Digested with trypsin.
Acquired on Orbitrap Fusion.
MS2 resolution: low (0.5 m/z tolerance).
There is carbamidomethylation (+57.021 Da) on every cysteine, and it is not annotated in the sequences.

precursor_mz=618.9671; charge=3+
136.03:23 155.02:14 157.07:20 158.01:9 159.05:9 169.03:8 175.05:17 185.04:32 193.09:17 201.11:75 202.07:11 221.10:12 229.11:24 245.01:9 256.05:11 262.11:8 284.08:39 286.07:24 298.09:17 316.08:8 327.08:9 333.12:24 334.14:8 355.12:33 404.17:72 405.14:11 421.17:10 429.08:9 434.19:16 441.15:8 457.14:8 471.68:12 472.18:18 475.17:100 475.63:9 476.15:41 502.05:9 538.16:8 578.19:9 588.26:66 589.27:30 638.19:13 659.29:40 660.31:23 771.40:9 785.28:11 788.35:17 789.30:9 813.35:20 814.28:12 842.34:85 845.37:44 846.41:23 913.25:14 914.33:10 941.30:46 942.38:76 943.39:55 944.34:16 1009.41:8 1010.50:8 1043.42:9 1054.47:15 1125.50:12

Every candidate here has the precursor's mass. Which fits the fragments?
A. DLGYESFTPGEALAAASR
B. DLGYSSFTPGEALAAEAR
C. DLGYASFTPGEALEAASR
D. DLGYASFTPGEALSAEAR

A, i.e. DLGYESFTPGEALAAASR. Looking at matched b and y ions, we get 19 for A, 7 for B, 10 for C and 7 for D.

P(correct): 0.99
Peaks accounted for: 136.03 (immonium Y); 157.07 (y1-18); 175.05 (y1); 201.11 (a2); 229.11 (b2); 245.01 (y2-17); 262.11 (y2); 286.07 (b3); 316.08 (y3-17); 333.12 (y3); 404.17 (y4); 405.14 (y4 13C); 421.17 (a4); 457.14 (y5-18 or b8^2); 472.18 (y10^2); 475.17 (y5); 578.19 (b5); 588.26 (y6); 589.27 (y6 13C); 659.29 (y7); 660.31 (y7 13C); 785.28 (y15^2); 788.35 (y8); 789.30 (y8 13C); 845.37 (y9); 846.41 (y9 13C); 913.25 (b8); 914.33 (b8 13C); 942.38 (y10); 943.39 (y10 13C); 1010.50 (b9); 1043.42 (y11)